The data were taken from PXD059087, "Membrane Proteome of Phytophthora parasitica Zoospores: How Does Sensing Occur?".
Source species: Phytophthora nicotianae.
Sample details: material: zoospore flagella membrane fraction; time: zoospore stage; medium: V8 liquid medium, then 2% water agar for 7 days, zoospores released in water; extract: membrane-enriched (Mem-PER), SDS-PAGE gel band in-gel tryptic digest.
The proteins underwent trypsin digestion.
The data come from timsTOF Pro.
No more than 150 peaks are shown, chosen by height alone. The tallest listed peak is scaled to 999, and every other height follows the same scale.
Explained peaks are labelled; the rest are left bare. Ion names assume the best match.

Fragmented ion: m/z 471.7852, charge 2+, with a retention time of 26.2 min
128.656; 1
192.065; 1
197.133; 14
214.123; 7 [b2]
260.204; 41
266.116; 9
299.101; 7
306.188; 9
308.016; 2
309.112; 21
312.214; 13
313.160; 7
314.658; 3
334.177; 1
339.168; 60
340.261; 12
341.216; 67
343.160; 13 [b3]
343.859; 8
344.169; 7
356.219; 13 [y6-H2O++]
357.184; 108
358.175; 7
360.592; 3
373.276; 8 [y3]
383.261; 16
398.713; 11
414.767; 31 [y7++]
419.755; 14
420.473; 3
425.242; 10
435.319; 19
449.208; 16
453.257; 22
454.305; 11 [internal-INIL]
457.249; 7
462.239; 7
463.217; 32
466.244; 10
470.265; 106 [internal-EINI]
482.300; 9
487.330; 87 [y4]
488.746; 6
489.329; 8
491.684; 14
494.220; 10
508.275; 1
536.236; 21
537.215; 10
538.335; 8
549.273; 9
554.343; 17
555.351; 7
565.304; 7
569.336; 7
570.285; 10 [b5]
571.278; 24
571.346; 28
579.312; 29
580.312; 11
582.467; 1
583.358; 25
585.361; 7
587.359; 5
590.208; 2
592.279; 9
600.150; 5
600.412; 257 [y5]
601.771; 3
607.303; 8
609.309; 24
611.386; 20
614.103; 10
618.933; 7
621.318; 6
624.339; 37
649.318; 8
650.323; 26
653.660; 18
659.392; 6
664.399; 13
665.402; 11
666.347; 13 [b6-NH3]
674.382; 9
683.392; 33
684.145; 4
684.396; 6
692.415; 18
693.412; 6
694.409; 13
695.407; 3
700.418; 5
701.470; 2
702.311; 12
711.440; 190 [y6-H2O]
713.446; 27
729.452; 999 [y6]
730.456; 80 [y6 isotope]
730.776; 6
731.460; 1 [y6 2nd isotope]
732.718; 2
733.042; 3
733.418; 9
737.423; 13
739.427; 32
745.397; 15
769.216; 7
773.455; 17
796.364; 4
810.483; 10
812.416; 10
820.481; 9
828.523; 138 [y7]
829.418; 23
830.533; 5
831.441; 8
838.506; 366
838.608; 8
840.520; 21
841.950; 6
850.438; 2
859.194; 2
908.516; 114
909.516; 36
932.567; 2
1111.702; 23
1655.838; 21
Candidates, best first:
1. NVEINILK (prob. 0.99)
Modifications: none
Matched intensity: 50%
Bonds covered: 5 of 7
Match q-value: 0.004
Precursor neutral mass: 941.556 Da
Peptide ends: one end was not made by the enzyme
Order taken from the database: I6-K8